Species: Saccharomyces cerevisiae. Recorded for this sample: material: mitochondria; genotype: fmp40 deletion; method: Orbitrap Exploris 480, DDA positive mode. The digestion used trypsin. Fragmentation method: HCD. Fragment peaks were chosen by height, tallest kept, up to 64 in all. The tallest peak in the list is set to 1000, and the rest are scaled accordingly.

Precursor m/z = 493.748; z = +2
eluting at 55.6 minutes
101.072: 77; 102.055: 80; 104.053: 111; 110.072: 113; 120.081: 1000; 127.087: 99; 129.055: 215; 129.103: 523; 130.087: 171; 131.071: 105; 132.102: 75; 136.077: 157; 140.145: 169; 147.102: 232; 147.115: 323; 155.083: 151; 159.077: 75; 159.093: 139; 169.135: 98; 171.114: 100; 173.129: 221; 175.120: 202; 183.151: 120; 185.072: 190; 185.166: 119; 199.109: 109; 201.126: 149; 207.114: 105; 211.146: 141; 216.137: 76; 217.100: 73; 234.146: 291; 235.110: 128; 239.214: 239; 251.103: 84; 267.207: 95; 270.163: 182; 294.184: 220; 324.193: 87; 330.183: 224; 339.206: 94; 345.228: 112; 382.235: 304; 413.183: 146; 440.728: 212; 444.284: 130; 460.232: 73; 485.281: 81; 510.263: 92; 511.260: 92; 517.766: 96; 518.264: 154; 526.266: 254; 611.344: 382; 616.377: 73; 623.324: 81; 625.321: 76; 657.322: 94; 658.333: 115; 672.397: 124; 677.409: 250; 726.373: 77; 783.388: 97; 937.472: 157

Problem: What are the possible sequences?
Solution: AYLEESFK - 95%

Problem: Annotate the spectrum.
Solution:
ion	m/z
y1	147.115
y2	294.184
y4	510.263
b2	235.110
y1-H2O	129.103
y1-NH3	130.087
b2-H2O	217.100
b3-H2O	330.183
a2	207.114
immonium E	102.055
immonium F	120.081
immonium Y	136.077

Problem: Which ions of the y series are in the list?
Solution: y1, y2 and y4.

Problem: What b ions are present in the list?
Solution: b2.